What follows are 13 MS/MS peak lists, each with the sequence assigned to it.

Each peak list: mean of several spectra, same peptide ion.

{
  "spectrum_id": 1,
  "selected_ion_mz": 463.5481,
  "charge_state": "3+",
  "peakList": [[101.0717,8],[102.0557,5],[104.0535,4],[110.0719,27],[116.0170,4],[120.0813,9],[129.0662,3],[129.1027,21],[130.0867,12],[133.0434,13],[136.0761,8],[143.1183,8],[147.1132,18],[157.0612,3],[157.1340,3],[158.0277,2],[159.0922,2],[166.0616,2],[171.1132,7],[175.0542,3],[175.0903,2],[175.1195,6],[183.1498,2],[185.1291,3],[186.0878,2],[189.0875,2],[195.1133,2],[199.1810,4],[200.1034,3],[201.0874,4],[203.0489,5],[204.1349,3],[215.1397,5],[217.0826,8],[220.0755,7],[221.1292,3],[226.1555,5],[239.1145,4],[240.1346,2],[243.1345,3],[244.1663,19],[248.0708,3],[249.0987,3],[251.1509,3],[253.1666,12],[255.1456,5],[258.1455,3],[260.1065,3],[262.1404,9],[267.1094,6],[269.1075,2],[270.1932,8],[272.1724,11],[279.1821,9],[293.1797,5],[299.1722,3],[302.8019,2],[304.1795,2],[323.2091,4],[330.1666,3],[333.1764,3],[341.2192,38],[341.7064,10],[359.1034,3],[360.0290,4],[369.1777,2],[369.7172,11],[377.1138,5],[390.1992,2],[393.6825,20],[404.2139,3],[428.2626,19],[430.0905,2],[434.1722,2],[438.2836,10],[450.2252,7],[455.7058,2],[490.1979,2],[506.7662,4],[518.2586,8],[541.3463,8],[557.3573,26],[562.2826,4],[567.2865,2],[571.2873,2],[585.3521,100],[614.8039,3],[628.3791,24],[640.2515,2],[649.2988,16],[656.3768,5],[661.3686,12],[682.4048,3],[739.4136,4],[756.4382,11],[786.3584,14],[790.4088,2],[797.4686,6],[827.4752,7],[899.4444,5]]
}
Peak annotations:
- 110.07: immonium H
- 129.10: y1-H2O
- 393.68: y7++
- 147.11: y1
- 649.30: y6
- 786.36: y7
- 133.04: a1
- 130.09: y1-NH3
- 518.26: y5
- 450.23: y8++
- 220.08: a2
- 102.06: immonium E
- 899.44: y8
- 377.11: b3
- 562.28: y10-H2O++
- 104.05: immonium M
- 506.77: y9++
- 330.17: int SEI
- 404.21: y4
- 359.10: b3-H2O
- 258.15: y2-H2O
- 614.80: y11++
- 248.07: b2
- 333.18: y3
- 571.29: y10++
- 490.20: b4
Candidate peptides:
- C[Carbamidomethyl]SEIIHMNAGEK	99%
Matched intensity: 28%
Bond coverage: 10 of 11

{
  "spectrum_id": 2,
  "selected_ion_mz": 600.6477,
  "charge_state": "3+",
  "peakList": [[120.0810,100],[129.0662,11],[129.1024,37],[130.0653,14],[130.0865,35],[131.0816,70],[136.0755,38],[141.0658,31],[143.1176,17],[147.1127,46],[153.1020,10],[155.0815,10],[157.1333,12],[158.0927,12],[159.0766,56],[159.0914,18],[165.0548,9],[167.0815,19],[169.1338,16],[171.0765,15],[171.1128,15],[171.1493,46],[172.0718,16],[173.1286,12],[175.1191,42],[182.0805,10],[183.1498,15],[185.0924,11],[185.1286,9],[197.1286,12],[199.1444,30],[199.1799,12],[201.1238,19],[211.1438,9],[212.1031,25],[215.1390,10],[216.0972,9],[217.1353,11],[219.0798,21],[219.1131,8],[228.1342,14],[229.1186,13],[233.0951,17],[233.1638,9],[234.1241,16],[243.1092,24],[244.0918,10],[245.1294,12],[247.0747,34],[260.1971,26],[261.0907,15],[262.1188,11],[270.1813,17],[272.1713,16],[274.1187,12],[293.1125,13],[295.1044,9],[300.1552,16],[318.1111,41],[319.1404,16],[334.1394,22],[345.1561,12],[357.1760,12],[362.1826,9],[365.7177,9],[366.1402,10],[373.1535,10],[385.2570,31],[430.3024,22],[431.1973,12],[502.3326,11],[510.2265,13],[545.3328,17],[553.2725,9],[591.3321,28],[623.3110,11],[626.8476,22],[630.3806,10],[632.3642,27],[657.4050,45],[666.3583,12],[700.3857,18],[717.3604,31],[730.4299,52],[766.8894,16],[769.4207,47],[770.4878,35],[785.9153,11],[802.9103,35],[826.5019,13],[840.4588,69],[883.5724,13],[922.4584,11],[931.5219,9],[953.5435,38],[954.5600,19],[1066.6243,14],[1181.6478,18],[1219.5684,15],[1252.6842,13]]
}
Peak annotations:
- 120.08: immonium F
- 131.08: a2
- 840.46: y8
- 159.08: b2
- 769.42: y7
- 147.11: y1
- 953.54: y9
- 129.10: y1-H2O
- 130.09: y1-NH3
- 141.07: b2-H2O
- 591.33: y11++
- 632.36: y6
- 260.20: y2
- 212.10: b3-H2O
- 243.11: int AGN
- 430.30: y4
- 626.85: y12++
- 334.14: int FAD
- 954.56: y9 isotope
- 1181.65: y11
- 700.39: y13++
- 545.33: y5
- 300.16: int ADL
- 319.14: int GNF
- 1066.62: y10
- 1252.68: y12
- 785.92: y15++
- 216.10: int SAG
Candidate peptides:
- ASAGNFADLLAHSDGLIK	99%
Matched intensity: 42%
Bond coverage: 14 of 17
Protein match: Glutaredoxin 2 (grxB, P0AC59)
Position in protein: 128-145

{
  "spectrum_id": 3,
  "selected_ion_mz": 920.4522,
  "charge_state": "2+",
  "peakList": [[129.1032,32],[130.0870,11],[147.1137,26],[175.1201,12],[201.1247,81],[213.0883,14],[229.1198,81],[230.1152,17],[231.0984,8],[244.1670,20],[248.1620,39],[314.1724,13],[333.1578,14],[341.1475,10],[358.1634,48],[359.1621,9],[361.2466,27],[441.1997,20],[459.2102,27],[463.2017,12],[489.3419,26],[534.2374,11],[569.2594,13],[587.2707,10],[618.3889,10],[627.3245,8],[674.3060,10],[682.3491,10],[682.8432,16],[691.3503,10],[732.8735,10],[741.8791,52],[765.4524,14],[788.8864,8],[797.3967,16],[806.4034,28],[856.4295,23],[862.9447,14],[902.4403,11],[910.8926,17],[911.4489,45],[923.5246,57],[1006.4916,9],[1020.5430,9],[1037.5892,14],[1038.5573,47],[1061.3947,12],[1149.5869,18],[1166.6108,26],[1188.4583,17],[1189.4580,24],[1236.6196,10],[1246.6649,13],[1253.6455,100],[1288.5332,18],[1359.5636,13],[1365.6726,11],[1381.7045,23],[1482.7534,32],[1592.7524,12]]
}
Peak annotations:
- 1253.65: y11
- 229.12: b2
- 201.12: a2
- 923.52: y8
- 741.88: y13++
- 358.16: b3
- 1038.56: y9
- 911.45: precursor-H2O++
- 248.16: y2
- 129.10: y1-H2O
- 1482.75: y13
- 806.40: y14++
- 459.21: b4
- 361.25: y3
- 147.11: y1
- 1166.61: y10
- 489.34: y4
- 1381.70: y12
- 441.20: b4-H2O
- 1149.59: y10-NH3
- 230.12: int TQ
- 682.84: y12-NH3++
- 797.40: y14-H2O++
- 765.45: y6
- 213.09: int ET-H2O
- 862.94: y15++
- 569.26: b5-H2O
- 1592.75: b14
- 130.09: y1-NH3
- 587.27: b5
- 618.39: y5
- 691.35: y12++
- 674.31: b6
- 682.35: y12-H2O++
- 341.15: int ETQ-H2O
- 732.87: y13-H2O++
- 1236.62: y11-NH3
- 1020.54: y9-H2O
- 359.16: int ETQ
- 627.32: y11++
- 231.10: int ET
Candidate peptides:
- DLETQSQDGTFEKLTK	99%
Matched intensity: 80%
Bond coverage: 14 of 15

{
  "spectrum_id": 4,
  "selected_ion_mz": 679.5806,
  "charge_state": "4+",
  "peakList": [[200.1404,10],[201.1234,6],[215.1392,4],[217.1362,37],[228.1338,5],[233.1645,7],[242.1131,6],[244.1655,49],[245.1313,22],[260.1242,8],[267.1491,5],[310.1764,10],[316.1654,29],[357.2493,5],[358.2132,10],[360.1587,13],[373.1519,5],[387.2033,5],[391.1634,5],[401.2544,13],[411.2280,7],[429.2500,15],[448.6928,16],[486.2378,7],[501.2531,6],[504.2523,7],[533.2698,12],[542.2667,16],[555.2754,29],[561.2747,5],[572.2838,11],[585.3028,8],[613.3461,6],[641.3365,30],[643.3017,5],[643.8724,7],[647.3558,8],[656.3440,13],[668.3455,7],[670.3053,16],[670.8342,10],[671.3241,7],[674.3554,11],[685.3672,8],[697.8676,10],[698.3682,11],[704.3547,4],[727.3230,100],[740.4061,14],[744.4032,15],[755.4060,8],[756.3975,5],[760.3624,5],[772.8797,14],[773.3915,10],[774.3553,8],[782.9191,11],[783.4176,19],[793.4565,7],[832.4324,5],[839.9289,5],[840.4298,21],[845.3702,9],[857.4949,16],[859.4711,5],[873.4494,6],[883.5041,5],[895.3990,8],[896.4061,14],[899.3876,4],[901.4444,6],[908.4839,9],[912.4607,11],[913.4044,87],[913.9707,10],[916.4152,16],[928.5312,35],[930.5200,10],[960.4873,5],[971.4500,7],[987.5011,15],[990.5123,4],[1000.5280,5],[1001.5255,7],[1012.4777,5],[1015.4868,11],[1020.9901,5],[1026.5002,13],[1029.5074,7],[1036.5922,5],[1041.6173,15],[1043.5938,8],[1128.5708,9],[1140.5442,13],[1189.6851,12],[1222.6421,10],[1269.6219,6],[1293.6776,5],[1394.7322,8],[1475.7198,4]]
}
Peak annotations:
- 727.32: y7
- 913.40: y8
- 244.17: a3
- 555.28: y5
- 448.69: y8-NH3++
- 670.31: y6
- 1026.50: y9
- 656.34: b7-H2O
- 533.27: a6
- 674.36: b7
- 310.18: y2
- 895.40: y8-H2O
- 755.41: b8-H2O
- 260.12: int TGT
- 411.23: y3
- 242.11: int TGT-H2O
- 756.40: b8-H2O isotope
- 391.16: int TGTM
- 1012.48: y19-H2O++
- 561.27: b6
- 1475.72: b15
Candidate peptides:
- AVTGTMLVAAMKEDGVN[Deamidated]IWGDGSTYK	90%
Matched intensity: 34%
Bond coverage: 10 of 25
Protein match: Argininosuccinate synthase (argG, P0A6E4)
Position in protein: 108-133

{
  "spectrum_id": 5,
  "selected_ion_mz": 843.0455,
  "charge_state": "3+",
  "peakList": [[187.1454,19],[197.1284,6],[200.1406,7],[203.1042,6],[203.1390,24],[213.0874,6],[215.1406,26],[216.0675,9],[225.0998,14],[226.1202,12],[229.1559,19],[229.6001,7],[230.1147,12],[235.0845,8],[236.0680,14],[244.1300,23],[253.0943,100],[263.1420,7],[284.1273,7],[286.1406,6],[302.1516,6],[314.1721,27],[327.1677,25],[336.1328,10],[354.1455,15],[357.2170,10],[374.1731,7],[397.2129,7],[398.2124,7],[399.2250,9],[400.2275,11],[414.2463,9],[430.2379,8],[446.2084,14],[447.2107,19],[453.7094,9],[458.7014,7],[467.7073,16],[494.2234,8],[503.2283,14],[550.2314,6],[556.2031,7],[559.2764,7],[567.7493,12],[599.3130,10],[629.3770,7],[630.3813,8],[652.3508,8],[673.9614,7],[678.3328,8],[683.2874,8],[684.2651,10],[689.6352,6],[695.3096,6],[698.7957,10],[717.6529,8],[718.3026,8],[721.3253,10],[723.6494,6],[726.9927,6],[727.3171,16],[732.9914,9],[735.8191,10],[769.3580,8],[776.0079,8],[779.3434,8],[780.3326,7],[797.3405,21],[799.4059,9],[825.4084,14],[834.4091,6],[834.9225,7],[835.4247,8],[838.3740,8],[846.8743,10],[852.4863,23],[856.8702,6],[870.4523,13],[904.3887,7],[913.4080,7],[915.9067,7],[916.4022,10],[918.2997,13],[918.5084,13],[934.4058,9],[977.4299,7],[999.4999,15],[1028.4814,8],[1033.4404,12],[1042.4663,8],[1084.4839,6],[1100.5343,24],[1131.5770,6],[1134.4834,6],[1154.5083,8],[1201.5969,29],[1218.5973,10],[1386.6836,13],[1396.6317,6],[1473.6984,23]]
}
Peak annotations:
- 253.09: b2
- 314.17: y3-H2O
- 203.14: y2
- 797.34: b7
- 727.32: b13++
- 467.71: b8++
- 354.15: b3
- 225.10: a2
- 503.23: b9++
- 567.75: b10++
- 1033.44: b18-NH3++
- 698.80: b12++
- 916.40: b8-H2O
- 684.27: b6
- 846.87: b15-H2O++
- 336.13: b3-H2O
- 799.41: y7-H2O
- 934.41: b8
- 494.22: b9-H2O++
- 779.34: b7-H2O
- 1154.51: b20-NH3++
- 235.08: b2-H2O
- 769.36: a7
- 718.30: b13-H2O++
- 904.39: b16-NH3++
- 556.20: b5
- 977.43: b17++
- 458.70: b8-H2O++
- 780.33: b7-NH3
- 1131.58: y10
- 1134.48: b10
Candidate peptides:
- DHTSDQLHAEFDGKENEELEAL	99%
Matched intensity: 37%
Bond coverage: 12 of 21
Protein match: Lysine--tRNA ligase (lysS, P0A8N3)
Position in protein: 43-64

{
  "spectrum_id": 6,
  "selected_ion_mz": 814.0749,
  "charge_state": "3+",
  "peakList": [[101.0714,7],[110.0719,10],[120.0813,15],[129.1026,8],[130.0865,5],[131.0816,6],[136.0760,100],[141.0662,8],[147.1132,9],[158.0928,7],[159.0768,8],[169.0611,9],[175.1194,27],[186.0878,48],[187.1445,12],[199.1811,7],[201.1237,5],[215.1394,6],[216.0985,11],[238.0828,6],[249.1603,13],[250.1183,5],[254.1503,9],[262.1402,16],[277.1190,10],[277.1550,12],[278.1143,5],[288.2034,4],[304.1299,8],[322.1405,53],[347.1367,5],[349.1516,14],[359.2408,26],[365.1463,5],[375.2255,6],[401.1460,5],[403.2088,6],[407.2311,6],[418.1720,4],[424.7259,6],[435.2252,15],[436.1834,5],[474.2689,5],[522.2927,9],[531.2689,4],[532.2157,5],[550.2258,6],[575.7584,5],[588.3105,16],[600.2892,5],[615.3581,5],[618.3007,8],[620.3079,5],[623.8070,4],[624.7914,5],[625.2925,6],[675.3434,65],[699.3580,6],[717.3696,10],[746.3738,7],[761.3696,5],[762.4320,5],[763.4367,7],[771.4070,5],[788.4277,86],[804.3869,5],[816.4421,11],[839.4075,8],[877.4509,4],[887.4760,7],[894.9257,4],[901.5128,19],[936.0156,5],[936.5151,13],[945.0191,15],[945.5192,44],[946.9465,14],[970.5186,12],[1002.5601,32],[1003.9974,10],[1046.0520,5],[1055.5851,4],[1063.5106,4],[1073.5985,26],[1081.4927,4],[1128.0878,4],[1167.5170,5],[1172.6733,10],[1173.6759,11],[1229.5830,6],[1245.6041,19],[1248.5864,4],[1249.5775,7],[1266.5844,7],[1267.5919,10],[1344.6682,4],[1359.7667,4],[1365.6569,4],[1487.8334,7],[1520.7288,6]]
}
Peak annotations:
- 136.08: immonium Y
- 788.43: y7
- 675.34: y6
- 322.14: a3
- 1002.56: y9
- 175.12: y1
- 1073.60: y10
- 359.24: y3
- 901.51: y8
- 588.31: y5
- 945.02: y19++
- 187.14: int TI-CO
- 1173.68: y11 isotope
- 216.10: int GAS
- 110.07: immonium H
- 1172.67: y11
- 169.06: b2-H2O
- 159.08: a2
- 158.09: y1-NH3
- 215.14: int TI
- 403.21: int PPAH
- 474.27: y4
- 936.02: y19-H2O++
- 201.12: int LS
- 1046.05: y21++
- 771.41: y7-NH3
- 288.20: y2
- 531.27: int PPAHGA
- 1055.59: y10-H2O
Candidate peptides:
- AN[Deamidated]YSN[Deamidated]PPAHGASVVATILSNDALR	99%
Matched intensity: 50%
Bond coverage: 13 of 23
Protein match: Aspartate aminotransferase (aspC, P00509)
Position in protein: 281-304

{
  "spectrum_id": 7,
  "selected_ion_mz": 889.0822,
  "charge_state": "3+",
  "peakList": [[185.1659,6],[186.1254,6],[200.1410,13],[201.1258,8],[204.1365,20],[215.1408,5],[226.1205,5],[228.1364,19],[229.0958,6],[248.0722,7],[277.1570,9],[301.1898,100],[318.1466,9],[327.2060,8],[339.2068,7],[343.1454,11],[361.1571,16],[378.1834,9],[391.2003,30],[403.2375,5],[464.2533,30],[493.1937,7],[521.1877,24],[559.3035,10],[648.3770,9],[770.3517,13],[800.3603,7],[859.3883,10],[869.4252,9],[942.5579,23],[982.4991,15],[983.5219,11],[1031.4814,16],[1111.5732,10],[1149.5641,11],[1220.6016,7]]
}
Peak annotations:
- 301.19: y3
- 464.25: y4
- 521.19: b4
- 204.14: y2
- 361.16: b3
- 343.15: b3-H2O
- 859.39: b7
- 318.15: int YPG
- 277.16: int LY
- 648.38: y6
- 327.21: int IAAA
- 201.13: int SL
- 493.19: a4
- 248.07: b2
- 339.21: int PLQ
- 229.10: int NN
- 186.13: y2-H2O
Candidate peptides:
- C[Carbamidomethyl]SLC[Carbamidomethyl]PLQNGC[Carbamidomethyl]IAAANNSWALYPGK	90%
Matched intensity: 56%
Bond coverage: 8 of 23
Protein match: Adenine DNA glycosylase (mutY, P17802)
Position in protein: 199-222

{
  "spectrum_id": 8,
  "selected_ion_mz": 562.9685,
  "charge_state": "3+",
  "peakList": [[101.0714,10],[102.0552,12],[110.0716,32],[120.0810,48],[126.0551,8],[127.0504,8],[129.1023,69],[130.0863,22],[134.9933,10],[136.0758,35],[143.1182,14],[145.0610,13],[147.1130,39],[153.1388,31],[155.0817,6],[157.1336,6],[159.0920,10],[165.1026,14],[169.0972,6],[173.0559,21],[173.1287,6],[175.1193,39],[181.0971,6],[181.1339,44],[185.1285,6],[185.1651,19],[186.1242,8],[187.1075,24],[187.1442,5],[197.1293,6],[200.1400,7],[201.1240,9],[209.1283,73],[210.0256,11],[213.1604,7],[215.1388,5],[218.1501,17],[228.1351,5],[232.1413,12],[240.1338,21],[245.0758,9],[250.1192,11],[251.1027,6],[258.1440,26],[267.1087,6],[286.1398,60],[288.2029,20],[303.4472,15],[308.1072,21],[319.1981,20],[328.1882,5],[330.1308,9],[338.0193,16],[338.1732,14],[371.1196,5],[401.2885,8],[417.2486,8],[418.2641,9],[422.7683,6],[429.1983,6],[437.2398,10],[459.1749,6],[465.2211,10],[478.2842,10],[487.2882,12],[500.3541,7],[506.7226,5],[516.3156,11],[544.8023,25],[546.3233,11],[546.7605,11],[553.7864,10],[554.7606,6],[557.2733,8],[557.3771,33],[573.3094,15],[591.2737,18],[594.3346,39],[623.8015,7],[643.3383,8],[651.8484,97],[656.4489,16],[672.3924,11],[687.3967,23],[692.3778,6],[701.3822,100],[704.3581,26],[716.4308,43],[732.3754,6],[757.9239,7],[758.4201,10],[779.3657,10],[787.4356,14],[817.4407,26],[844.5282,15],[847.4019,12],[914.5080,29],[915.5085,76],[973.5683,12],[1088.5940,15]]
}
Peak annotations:
- 701.38: y13++
- 651.85: y12++
- 129.10: y1-H2O
- 286.14: b3
- 716.43: y7
- 147.11: y1
- 594.33: y11++
- 258.14: a3
- 544.80: y10++
- 130.09: y1-NH3
- 173.06: b2
- 319.20: y3
- 218.15: y2
- 844.53: y8
- 1088.59: y10
- 145.06: a2
- 102.06: immonium E
- 487.29: y9++
- 973.57: y9
- 546.32: y5
- 478.28: y9-H2O++
- 101.07: immonium Q
- 758.42: y14++ isotope
- 330.13: int DVD
- 201.12: y2-NH3
- 418.26: y4
- 643.34: y12-NH3++
- 757.92: y14++
- 200.14: y2-H2O
- 459.17: int DVDE
- 422.77: y8++
- 692.38: y13-H2O++
- 429.20: int VDVD
- 328.19: int LVD
Candidate peptides:
- DGLVDVDEKGIQVTAK	99%
Matched intensity: 42%
Bond coverage: 13 of 15
Protein match: Oxygen-independent coproporphyrinogen III oxidase (hemN, P32131)
Position in protein: 413-428

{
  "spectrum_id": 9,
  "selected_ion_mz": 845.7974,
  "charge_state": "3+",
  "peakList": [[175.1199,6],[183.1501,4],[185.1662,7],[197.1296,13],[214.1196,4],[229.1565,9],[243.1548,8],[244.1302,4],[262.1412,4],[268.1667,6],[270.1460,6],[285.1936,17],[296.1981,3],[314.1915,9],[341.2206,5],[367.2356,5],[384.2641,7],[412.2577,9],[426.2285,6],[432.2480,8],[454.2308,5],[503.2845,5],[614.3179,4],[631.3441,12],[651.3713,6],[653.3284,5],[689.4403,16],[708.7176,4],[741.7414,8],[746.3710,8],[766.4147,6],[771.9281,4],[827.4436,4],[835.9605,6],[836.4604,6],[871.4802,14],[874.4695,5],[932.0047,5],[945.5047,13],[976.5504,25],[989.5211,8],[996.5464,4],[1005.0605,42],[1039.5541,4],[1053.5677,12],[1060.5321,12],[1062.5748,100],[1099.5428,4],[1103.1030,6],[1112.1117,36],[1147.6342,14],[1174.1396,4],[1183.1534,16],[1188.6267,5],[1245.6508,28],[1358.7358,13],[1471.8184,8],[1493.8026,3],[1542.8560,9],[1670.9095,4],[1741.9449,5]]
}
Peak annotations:
- 1062.57: y21++
- 1005.06: y20++
- 1112.11: y22++
- 1245.65: y12
- 976.55: y19++
- 1183.15: y24++
- 1147.63: y23++
- 871.48: y17++
- 945.50: y9
- 1358.74: y13
- 631.34: y6
- 1060.53: y10
- 1053.57: y21-H2O++
- 1542.86: y15
- 412.26: b5
- 1471.82: y14
- 432.25: y4
- 746.37: y7
- 384.26: a5
- 836.46: y16++ isotope
- 1103.10: y22-H2O++
- 268.17: int GPI
- 835.96: y16++
- 341.22: int VAAV
- 503.28: y5
- 1188.63: y11
- 874.47: y8
- 1741.94: y17
- 1174.14: y24-H2O++
- 614.32: y6-NH3
- 1670.91: y16
- 996.55: y20-NH3++
- 827.44: y16-NH3++
- 262.14: y2
- 244.13: y2-H2O
- 771.93: y15++
Candidate peptides:
- AVAAVN[Deamidated]GPIAQALIGKDAKDQAGIDK	99%
Matched intensity: 73%
Bond coverage: 21 of 25
Protein match: Enolase (eno, P0A6P9)
Position in protein: 67-92

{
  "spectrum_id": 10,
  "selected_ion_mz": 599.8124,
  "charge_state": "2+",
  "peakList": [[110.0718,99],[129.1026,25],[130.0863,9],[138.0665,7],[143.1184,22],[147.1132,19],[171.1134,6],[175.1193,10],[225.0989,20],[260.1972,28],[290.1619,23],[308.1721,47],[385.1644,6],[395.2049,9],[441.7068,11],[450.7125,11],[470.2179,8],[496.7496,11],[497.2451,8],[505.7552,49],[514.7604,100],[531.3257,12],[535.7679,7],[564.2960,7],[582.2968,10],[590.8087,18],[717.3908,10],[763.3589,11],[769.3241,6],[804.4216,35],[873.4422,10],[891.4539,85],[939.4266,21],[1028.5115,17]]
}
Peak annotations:
- 514.76: y9++
- 110.07: immonium H
- 891.45: y8
- 505.76: y9-H2O++
- 308.17: b3
- 804.42: y7
- 260.20: y2
- 129.10: y1-H2O
- 290.16: b3-H2O
- 143.12: a2
- 939.43: b9
- 225.10: int HS
- 147.11: y1
- 590.81: precursor-H2O++
- 1028.51: y9
- 531.33: y4
- 717.39: y6
- 873.44: y8-H2O
- 395.20: b4
- 130.09: y1-NH3
- 470.22: b9++
- 564.30: y10++
- 171.11: b2
Candidate peptides:
- AVHSSADRDLK	99%
Matched intensity: 87%
Bond coverage: 8 of 10
Protein match: Biotin carboxylase (accC, P24182)
Position in protein: 30-40

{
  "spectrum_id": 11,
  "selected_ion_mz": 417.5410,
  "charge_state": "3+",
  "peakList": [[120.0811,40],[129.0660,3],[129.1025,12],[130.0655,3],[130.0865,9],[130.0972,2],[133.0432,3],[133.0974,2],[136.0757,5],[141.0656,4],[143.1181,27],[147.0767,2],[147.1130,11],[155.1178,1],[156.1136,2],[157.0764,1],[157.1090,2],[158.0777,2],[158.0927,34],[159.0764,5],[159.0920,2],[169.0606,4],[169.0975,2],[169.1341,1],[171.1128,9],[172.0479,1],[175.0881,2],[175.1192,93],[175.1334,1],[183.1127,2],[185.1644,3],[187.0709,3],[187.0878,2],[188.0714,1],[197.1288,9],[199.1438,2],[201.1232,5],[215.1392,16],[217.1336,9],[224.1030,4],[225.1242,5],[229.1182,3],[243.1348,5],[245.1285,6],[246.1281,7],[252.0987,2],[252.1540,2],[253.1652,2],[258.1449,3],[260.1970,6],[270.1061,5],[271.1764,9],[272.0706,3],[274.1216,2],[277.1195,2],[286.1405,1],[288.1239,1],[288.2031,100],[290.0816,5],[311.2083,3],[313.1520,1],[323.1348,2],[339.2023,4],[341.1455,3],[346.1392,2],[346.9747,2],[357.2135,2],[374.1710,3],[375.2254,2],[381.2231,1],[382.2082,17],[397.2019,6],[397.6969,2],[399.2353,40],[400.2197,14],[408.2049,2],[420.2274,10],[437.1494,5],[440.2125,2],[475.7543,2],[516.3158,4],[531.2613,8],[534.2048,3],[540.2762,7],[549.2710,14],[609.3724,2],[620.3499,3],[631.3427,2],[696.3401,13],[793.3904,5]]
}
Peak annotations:
- 120.08: immonium F
- 143.12: a2
- 549.27: y4
- 696.34: y5
- 129.10: y1-H2O
- 147.11: y1
- 420.23: y3
- 130.09: y1-NH3
- 171.11: b2
- 531.26: y4-H2O
- 260.20: y2
- 397.20: y6++
- 793.39: y6
- 270.11: int EGT-H2O
- 437.15: int FEC[Carbamidomethyl]
- 133.04: immonium C(cam)
- 374.17: int PFE
- 534.20: int PFEC[Carbamidomethyl]
- 397.70: y6++ isotope
- 440.21: b5-H2O
- 288.12: int EGT
- 286.14: int VEG
Candidate peptides:
- AVEGTPFEC[Carbamidomethyl]LK	99%
Matched intensity: 28%
Bond coverage: 7 of 10
Protein match: Large ribosomal subunit protein uL10 (rplJ, P0A7J3)
Position in protein: 63-73

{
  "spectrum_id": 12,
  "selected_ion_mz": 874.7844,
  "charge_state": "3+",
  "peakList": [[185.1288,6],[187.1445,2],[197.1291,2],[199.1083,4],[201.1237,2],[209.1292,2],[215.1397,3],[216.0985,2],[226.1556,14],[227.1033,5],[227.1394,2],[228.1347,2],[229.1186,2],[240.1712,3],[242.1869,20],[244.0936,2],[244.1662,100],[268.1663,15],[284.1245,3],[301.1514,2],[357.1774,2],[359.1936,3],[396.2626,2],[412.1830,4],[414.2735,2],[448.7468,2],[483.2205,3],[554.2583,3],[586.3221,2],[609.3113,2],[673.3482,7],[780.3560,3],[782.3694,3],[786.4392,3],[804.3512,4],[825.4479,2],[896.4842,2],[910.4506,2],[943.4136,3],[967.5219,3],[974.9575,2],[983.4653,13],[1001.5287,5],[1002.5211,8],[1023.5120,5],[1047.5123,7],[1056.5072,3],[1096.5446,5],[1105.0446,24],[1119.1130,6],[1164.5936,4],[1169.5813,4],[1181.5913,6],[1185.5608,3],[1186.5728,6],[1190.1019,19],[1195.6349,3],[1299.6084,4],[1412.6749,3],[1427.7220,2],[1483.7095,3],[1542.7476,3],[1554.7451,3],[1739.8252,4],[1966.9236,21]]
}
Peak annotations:
- 244.17: y2
- 1105.04: y20++
- 242.19: int LK
- 1190.10: b22++
- 268.17: b3-H2O
- 226.16: y2-H2O
- 1047.51: y19-H2O++
- 673.35: y6
- 185.13: int AL
- 1181.59: b22-NH3++
- 227.10: int PE
- 1001.53: y9
- 412.18: int PEGQ
- 1164.59: y10
- 199.11: int PE-CO
- 967.52: b10
- 359.19: y3
- 483.22: int PEGQA
- 554.26: int PEGQAA
- 284.12: int PEG
- 786.44: y7
- 215.14: int TL
- 1542.75: y13
- 896.48: b9
- 187.14: int TL-CO
- 197.13: int TL-H2O
- 609.31: b12++
- 448.75: b9++
- 825.45: b8
- 910.45: b17-NH3++
- 414.27: b4
- 216.10: int SQ
- 228.13: int NL
- 396.26: b4-H2O
- 201.12: int LS
- 229.12: int LD
- 586.32: y5
- 227.14: y2-NH3
Candidate peptides:
- ATLKPEGQAALDQLYSQLSNLDPK, carrying a sodium ion in place of a proton (+21.982 Da) at an undetermined site	99%
Protein match: Outer membrane protein A (ompA, P0A910)
Position in protein: 228-251

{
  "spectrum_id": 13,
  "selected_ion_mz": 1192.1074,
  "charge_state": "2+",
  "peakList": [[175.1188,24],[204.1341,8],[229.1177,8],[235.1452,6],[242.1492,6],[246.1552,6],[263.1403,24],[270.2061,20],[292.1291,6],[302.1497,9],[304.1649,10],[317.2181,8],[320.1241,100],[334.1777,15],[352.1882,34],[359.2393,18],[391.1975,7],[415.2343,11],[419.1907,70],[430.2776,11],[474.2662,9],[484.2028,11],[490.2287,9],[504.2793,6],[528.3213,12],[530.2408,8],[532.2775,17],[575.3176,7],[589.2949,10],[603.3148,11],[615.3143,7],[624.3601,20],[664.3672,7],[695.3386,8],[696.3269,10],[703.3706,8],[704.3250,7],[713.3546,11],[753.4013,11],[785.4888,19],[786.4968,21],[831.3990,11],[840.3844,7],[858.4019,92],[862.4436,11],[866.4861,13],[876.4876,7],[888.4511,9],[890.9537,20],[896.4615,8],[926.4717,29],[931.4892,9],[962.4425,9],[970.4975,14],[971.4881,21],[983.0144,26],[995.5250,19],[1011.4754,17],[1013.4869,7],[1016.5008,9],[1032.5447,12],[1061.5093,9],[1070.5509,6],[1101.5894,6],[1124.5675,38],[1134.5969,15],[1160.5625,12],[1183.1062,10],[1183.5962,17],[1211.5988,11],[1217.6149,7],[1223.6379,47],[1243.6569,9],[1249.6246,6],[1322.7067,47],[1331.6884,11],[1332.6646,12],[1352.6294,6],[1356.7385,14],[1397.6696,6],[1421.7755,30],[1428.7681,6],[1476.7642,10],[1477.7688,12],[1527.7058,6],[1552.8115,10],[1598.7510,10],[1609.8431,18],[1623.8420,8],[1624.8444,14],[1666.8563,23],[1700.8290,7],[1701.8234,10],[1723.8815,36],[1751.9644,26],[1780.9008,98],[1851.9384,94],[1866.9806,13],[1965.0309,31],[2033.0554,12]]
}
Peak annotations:
- 320.12: b3
- 1780.90: y18
- 1851.94: y19
- 419.19: b4
- 1322.71: y12
- 1223.64: y11
- 1124.57: y10
- 1723.88: y17
- 1965.03: y20
- 1421.78: y13
- 926.47: y19++
- 983.01: y20++
- 1666.86: y16
- 890.95: y18++
- 624.36: y6
- 995.53: y9
- 1609.84: y15
- 532.28: b5
- 1183.60: precursor-NH3++
- 1134.60: y23++
- 866.49: y8
- 1032.54: y21++
- 753.40: y7
- 831.40: b10
- 862.44: y17++
- 603.31: b6
- 1183.11: precursor-H2O++
- 304.16: int GFV
- 1552.81: y14
- 1061.51: b12
- 962.44: b11
- 229.12: int VE
- 575.32: a6
- 391.20: a4
- 242.15: int IAG
- 504.28: a5
- 292.13: a3
Candidate peptides:
- DGFVIAGGGGMVVVEELEHALARG	99%
Matched intensity: 55%
Bond coverage: 17 of 23
Protein match: 3-oxoacyl-[acyl-carrier-protein] synthase 1 (fabB, P0A953)
Position in protein: 227-250

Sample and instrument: Sample source (organism): Escherichia coli. Fragmented by HCD.